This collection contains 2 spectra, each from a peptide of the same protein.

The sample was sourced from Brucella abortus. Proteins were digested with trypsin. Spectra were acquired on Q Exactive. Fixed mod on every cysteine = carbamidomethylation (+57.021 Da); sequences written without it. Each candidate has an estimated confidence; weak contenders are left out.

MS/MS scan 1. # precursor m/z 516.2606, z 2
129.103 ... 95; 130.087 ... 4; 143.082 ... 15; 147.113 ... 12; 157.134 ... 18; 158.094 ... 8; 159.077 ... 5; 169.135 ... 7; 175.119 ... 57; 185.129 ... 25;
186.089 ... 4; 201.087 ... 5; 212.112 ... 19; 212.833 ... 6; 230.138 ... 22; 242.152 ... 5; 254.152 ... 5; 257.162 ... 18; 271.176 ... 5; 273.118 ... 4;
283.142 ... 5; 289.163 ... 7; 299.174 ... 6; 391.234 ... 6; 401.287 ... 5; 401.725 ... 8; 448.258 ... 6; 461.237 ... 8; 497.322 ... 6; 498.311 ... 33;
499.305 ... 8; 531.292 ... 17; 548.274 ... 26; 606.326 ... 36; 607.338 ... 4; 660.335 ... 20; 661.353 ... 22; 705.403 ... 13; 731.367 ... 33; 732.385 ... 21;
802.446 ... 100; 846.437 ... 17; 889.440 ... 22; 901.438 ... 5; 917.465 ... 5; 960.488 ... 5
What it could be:
- AASAAELENR, probability 0.99
Assigned peaks:
143.082,b2
158.094,y1-NH3
175.119,y1
283.142,b4-H2O
289.163,y2
531.292,y4
660.335,y5
731.367,y6
889.440,y8
960.488,y9
Further peaks fit a co-eluting peptide: TKPVGTGPFK, charge 2, m/z 516.30; its peaks: y1 147.113, y3 391.234, y4 448.258, y6 606.326, y8 802.446

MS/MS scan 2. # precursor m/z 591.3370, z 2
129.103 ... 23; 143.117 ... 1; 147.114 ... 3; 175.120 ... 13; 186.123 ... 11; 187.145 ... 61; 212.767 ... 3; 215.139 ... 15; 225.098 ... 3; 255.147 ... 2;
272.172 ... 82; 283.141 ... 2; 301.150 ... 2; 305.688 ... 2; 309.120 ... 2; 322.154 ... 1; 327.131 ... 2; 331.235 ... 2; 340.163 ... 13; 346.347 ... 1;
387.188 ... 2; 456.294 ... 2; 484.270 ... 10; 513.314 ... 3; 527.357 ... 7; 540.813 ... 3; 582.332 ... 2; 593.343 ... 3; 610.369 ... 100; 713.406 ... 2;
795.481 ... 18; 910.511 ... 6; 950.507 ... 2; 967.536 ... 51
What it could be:
- TIGDGKPGPIAR, probability 0.99
Assigned peaks:
175.120,y1
186.123,GK internal
187.145,a2
215.139,b2
301.150,DGK internal
305.688,y6(2+)
387.188,b4
456.294,y4
484.270,y10(2+)
513.314,y5
540.813,y11(2+)
582.332,p-H2O(2+)
593.343,y6-NH3
610.369,y6
795.481,y8
910.511,y9
950.507,y10-NH3
967.536,y10

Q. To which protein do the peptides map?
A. Probable branched-chain-amino-acid aminotransferase (BruAb2_0299, Q579F2).

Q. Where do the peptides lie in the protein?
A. AASAAELENR (2-11), TIGDGKPGPIAR (267-278).

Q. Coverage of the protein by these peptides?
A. 22 of 293 residues covered (8%).